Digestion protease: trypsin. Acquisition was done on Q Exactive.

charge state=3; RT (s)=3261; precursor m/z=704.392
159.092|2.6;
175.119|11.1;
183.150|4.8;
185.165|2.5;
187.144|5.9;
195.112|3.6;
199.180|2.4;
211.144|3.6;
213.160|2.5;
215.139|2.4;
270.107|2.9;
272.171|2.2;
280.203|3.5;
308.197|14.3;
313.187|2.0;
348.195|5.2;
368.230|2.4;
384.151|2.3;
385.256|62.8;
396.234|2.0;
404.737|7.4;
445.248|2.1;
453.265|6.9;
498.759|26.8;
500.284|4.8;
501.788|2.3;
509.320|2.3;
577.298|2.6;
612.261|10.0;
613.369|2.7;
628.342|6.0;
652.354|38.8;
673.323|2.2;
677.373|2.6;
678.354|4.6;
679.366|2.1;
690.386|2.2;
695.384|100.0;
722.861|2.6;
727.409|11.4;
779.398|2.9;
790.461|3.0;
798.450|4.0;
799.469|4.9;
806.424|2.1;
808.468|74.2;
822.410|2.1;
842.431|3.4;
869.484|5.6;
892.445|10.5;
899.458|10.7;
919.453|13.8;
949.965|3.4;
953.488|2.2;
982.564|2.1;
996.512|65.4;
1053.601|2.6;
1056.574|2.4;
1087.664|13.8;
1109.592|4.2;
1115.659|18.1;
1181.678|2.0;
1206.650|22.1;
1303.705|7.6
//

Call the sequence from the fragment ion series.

Neutral mass 2110.154 Da (precursor m/z 704.392, 3+).

y ions: C-terminus first, starting mass water plus a proton (19.018):
y1 175.119: +156.101 = R
y3 385.256: +210.137 = perhaps L/I + P (order unknown)
y4 500.284: +115.028 = D
y5 613.369: +113.085 = L/I
y6 727.409: +114.040 = N
y7 842.431: +115.022 = D
y8 899.458: +57.027 = G
y9 996.512: +97.054 = P
y10 1109.592: +113.080 = L/I
y11 1206.650: +97.058 = P
y12 1303.705: +97.055 = P
Step from the final y ion to the whole peptide (MH+): 807.46 = an open gap

The b ladder begins at 1.007 (a proton) and is read from the N-terminus:
b(n) 396.234: +395.227 = an open gap
b(n) 509.320: +113.086 = L/I
b(n) 695.384: +186.064 = perhaps W, or A + D, or E + G (order unknown)
b(n) 808.468: +113.084 = L/I
b(n) 1115.659: +307.191 = an open gap

What the steps support is {395.227}L{186.064}LPPLPGDNLD{210.137}R; they leave the rest open. L stands for leucine or isoleucine, which have the same mass.

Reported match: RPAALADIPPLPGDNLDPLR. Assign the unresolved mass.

Gap 395.227 -> RPAA (395.228)
Gap 186.064 -> AD (186.064)
Gap 210.137 -> PL (210.137)
Calculated mass 2110.153 Da; observed 2110.154 Da.

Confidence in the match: almost certain
Fragment ions: 175.119 is y1, 385.256 is y3, 500.284 is y4, 613.369 is y5, 727.409 is y6, 842.431 is y7, 899.458 is y8, 996.512 is y9, 498.759 is y9^2, 1109.592 is y10, 1206.650 is y11, 1303.705 is y12, 652.354 is y12^2, 396.234 is b4, 509.320 is b5, 695.384 is b7, 348.195 is b7^2, 808.468 is b8, 404.737 is b8^2, 453.265 is b9^2, 501.788 is b10^2, 1115.659 is b11, 368.230 is y3-NH3, 677.373 is b7-H2O, 678.354 is b7-NH3, 790.461 is b8-H2O, 1087.664 is a11, 183.150 is internal IP-CO, 195.112 is internal PP, 211.144 is internal IP, 270.107 is internal PGD, 308.197 is internal IPP, 384.151 is internal PGDN, 577.298 is internal PPLPGD, 612.261 is internal PGDNLD